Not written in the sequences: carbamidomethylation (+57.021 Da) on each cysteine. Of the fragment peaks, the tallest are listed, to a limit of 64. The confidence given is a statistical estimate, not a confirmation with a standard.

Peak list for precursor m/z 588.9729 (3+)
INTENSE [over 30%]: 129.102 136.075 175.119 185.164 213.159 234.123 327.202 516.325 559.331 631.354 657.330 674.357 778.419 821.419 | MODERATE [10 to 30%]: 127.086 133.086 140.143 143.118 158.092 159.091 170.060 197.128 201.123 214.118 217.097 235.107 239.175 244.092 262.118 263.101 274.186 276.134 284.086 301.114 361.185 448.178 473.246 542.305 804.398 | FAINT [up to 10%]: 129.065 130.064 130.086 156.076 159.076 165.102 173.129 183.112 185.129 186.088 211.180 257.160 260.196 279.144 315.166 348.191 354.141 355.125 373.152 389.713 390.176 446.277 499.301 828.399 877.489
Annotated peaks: no assignments
Interpretation: unassigned
Observed mass: 1763.897 Da

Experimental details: Digestion of the proteins employed trypsin. The spectra were recorded with HCD fragmentation.